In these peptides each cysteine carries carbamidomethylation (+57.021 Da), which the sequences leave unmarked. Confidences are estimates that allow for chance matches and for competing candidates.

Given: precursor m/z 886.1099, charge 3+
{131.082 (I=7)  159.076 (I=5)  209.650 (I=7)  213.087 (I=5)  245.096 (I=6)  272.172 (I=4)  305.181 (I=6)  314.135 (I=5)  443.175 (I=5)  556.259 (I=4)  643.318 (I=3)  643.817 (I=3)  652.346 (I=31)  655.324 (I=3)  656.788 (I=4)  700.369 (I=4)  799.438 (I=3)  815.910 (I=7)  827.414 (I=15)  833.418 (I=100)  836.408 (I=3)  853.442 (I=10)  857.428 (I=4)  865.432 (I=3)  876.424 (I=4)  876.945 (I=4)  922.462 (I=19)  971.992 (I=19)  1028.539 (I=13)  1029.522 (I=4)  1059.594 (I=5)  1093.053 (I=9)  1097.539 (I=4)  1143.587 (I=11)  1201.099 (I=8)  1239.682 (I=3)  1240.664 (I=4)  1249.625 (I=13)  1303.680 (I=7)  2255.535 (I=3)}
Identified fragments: y23+++ = 833.418, y17++ = 922.462, y18++ = 971.992, y19++ = 1028.539, y23++ = 1249.625, y21++ = 1143.587, y20++ = 1093.053, y22++ = 1201.099, y15++ = 815.910, a2 = 131.082, y3 = 305.181, internal PDTE = 443.175, internal PDT = 314.135, b2 = 159.076, internal PDTEL = 556.259, y16++ = 865.432, y8 = 836.408
Sequence: SAPDTELVNVTHLNTEVKNSSDTGK
ID confidence: highly likely
Monoisotopic mass: 2655.2988 Da
Precursor mass error: +3.4 ppm
Matched intensity: 62%
Protein match: Cyclin-dependent kinase 12 (CDK12, Q9NYV4)
Stretches of unproven order: S1-A2, T11-V17, K18-D22, T23-K25

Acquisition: The analysed material came from Homo sapiens. Recorded for this sample: material: cultured breast cancer cells. The digesting enzyme was trypsin. The fragmentation method was HCD.